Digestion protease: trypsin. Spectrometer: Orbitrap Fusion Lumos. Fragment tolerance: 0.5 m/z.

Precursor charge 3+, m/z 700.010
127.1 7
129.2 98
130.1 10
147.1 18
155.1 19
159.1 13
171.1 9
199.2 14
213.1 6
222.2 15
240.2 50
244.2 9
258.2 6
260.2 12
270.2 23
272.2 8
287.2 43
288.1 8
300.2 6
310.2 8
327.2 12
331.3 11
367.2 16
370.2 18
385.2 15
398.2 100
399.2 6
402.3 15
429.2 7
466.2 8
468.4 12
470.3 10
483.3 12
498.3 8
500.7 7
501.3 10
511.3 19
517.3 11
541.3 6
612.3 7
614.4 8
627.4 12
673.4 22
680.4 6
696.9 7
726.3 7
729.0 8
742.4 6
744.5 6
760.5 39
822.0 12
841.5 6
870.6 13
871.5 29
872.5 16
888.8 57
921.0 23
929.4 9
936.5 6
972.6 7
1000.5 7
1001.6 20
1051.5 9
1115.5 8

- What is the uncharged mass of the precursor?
  Applying (m/z − 1.00728) × 3 yields 2097.008 Da.

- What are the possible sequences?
  EKPTWLEVDAGKM[Oxidation]EGTYK (near certain, 98%)

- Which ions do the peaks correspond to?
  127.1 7 n/a
129.2 98 y1-H2O
130.1 10 n/a
147.1 18 y1
155.1 19 n/a
159.1 13 Imm-W
171.1 9 n/a
199.2 14 n/a
213.1 6 n/a
222.2 15 n/a
240.2 50 b2-H2O
244.2 9 n/a
258.2 6 b2
260.2 12 n/a
270.2 23 n/a
272.2 8 n/a
287.2 43 n/a
288.1 8 n/a
300.2 6 n/a
310.2 8 y2
327.2 12 a3
331.3 11 n/a
367.2 16 n/a
370.2 18 n/a
385.2 15 n/a
398.2 100 n/a
399.2 6 n/a
402.3 15 n/a
429.2 7 n/a
466.2 8 n/a
468.4 12 y4
470.3 10 n/a
483.3 12 n/a
498.3 8 n/a
500.7 7 y9^2
501.3 10 n/a
511.3 19 n/a
517.3 11 n/a
541.3 6 n/a
612.3 7 n/a
614.4 8 n/a
627.4 12 n/a
673.4 22 n/a
680.4 6 n/a
696.9 7 n/a
726.3 7 y6-H2O
729.0 8 y13^2
742.4 6 b13-H2O^2
744.5 6 y6
760.5 39 n/a
822.0 12 y14^2
841.5 6 n/a
870.6 13 n/a
871.5 29 n/a
872.5 16 n/a
888.8 57 n/a
921.0 23 y16^2
929.4 9 y8
936.5 6 n/a
972.6 7 n/a
1000.5 7 y9
1001.6 20 n/a
1051.5 9 n/a
1115.5 8 y10

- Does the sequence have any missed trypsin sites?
  Yes; the enzyme missed 1, after K12.

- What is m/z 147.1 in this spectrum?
  Identity of m/z 147.1: y1 - the last residue (K), charge 1+.